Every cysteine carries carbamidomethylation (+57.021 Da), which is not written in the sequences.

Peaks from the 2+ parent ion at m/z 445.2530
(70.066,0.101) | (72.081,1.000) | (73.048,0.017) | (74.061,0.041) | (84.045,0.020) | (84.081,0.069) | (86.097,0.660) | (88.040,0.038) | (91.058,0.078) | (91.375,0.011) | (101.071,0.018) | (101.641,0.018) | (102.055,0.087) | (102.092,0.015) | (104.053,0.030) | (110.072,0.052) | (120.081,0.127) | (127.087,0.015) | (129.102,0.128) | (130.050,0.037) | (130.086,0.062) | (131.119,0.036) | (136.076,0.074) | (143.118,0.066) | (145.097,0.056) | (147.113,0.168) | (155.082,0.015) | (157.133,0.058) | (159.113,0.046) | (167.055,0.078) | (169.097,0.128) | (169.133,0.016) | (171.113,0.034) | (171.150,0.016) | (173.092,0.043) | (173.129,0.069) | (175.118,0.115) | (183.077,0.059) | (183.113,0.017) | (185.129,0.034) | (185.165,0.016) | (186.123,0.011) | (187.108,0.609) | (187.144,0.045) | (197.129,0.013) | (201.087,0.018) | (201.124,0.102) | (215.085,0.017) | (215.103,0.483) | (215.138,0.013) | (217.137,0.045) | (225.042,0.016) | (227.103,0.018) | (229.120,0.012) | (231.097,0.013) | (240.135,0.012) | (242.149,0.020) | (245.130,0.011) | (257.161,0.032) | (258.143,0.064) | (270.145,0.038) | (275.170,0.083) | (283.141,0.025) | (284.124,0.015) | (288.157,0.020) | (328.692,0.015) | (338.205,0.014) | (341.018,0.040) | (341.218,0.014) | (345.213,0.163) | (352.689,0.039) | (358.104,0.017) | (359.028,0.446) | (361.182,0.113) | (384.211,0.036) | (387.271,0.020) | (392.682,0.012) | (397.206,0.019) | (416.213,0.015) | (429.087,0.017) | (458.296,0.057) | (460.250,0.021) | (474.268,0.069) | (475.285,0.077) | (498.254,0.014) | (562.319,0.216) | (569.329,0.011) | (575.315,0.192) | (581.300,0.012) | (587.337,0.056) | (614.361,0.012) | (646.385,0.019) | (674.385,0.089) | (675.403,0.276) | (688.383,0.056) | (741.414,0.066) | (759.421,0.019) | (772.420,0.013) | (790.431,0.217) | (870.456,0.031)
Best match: VDLSSLQK
Chance of being right: 99%
Other possibilities: -
Modifications: none | Chemical formula: C38H68N10O14 | Precursor error: -0.2 ppm | Explained intensity: 57% | Bond coverage: 6 of 7 | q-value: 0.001 | Residues whose order the peaks leave open: S5-L6
Assigned peaks: 72.08 is imm(V), 84.05 is imm(Q-NH3), 84.08 is imm(K-NH3), 86.10 is imm(L/I), 88.04 is imm(D), 101.07 is imm(Q), 129.10 is y1-H2O, 130.09 is y1-NH3, 147.11 is y1, 173.13 is internal-LS-CO, 183.11 is internal-LS-H2O, 187.11 is a2, 201.12 is internal-LS, 215.10 is b2, 229.12 is internal-DL, 242.15 is internal-LQ, 257.16 is y2-H2O, 258.14 is y2-NH3, 270.15 is internal-LSS-H2O, 275.17 is y2, 288.16 is internal-LSS, 338.21 is y6++, 397.21 is b4-H2O, 416.21 is internal-SSLQ, 475.29 is y4, 562.32 is y5, 675.40 is y6, 772.42 is y7-H2O, 790.43 is y7

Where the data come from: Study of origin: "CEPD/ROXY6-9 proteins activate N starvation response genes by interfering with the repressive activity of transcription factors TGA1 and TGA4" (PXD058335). The sample under study is from Arabidopsis thaliana. The sample: strain: Col-0; material: root; treatment: biotin 150 µM, 1 h; extract: streptavidin pull-down of biotinylated proteins. The proteins underwent trypsin digestion. The mass spectrometer was Q Exactive HF. Note that fragments of known charge are reported as if singly charged.